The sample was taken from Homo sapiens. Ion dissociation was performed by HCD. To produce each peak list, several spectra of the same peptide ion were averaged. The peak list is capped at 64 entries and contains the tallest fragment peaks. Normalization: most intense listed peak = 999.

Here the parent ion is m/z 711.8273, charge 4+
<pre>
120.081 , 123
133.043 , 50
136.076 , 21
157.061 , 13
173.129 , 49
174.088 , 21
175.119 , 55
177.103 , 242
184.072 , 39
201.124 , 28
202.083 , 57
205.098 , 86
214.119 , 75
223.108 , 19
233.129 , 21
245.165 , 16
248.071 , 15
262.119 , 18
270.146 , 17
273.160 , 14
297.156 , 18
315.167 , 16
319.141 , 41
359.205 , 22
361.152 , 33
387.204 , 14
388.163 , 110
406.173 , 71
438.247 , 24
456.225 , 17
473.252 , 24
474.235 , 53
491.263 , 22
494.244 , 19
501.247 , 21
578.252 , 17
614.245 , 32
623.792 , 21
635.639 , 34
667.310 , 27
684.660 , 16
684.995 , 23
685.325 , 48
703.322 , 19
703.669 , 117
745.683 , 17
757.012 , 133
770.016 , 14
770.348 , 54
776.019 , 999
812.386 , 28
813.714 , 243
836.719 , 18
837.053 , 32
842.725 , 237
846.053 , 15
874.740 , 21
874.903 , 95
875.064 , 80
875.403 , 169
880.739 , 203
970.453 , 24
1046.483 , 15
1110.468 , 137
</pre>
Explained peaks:
175.12,y1 +R
359.21,y3 +PS
494.24,y9^2
623.79,y11^2 +C(cam)V
667.31,y12^2 +S
874.90,y16^2
635.64,y17^3 +R
684.66,y18^3 +F
703.67,y19^3 +G
757.01,y20^3 +C(cam)
776.02,y21^3 +G
813.71,y22^3 +I
842.73,y23^3 +S
880.74,y24^3 +N
205.10,b2 +GF
319.14,b3 +N
406.17,b4 +S
812.39,y7-NH3
970.45,y9-NH3
1046.48,y19-NH3^2
388.16,b4-H2O
501.25,b5-H2O
177.10,a2
173.13,internal-SI-CO
174.09,internal-NS-CO
184.07,internal-NS-H2O
201.12,internal-SI
202.08,internal-NS
248.07,internal-SC(cam)
262.12,internal-FN
297.16,internal-NSI-H2O
315.17,internal-NSI
438.25,internal-PRPS
120.08,immonium F
133.04,immonium C(cam)
685.00,y18^3 iso1
685.33,y18^3 iso2
875.40,y16^2 iso1
Peptide: GFNSIGC(cam)GFRPGNFSC(cam)VSAC(cam)GPRPSR
Posterior probability: 99%
Mods: carbamidomethylation on C7, carbamidomethylation on C16 and carbamidomethylation on C20; Formula: C119H182N40O36S3; Theoretical neutral mass: 2843.2803 Da